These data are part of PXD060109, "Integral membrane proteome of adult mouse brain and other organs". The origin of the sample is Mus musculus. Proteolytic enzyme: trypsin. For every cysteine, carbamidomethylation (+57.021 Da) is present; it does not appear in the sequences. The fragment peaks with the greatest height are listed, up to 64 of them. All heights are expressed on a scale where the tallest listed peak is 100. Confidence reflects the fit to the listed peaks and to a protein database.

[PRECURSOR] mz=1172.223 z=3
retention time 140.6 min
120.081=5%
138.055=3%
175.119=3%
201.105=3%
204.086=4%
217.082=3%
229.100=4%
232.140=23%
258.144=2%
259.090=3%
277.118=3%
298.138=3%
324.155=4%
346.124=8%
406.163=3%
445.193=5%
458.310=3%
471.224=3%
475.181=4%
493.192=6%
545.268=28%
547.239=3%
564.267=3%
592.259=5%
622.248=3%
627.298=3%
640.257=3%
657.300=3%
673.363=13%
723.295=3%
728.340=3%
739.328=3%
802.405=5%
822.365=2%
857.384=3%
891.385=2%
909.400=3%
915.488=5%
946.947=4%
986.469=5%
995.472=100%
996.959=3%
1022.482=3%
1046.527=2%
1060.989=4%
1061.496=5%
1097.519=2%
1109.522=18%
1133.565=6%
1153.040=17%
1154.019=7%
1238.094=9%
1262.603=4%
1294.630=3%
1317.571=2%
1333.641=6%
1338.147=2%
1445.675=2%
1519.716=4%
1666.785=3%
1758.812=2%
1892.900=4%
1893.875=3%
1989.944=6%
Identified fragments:
y1	175.119
y2	232.140
y5	545.268
y6	673.363
y7	802.405
y8	915.488
y9	1046.527
y10	1133.565
y11	1262.603
y12	1333.641
y13	1519.716
y14	1666.785
y16	1892.900
y16++	946.947
y17	1989.944
y17++	995.472
y18++	1060.989
y19++	1109.522
y20++	1153.040
y22++	1238.094
y23++	1294.630
y24++	1338.147
b4	445.193
b5	592.259
b6	739.328
b10	1097.519
y17-H2O++	986.469
b3-H2O	298.138
b7-H2O	822.365
b8-H2O	909.400
b9-H2O	1022.482
a5	564.267
internal-PM-CO	201.105
internal-SE	217.082
internal-PM	229.100
internal-EK	258.144
internal-EF	277.118
internal-PPE	324.155
internal-SEE	346.124
internal-EEF	406.163
internal-PPEF	471.224
internal-SEEF	493.192
internal-PPEFW	657.300
internal-PPEFWA	728.340
Imm-F	120.081
y18++ isotope	1061.496
Best candidate: VSEEFFTSLGLSPMPPEFWAESMLEKPTDGR
Reliability: very strong, 99%
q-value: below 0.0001; Taxon: Mus musculus; Observed mass: 3513.647 Da; Residues the ladder does not order: V1-E4, P16-E17, P27-D29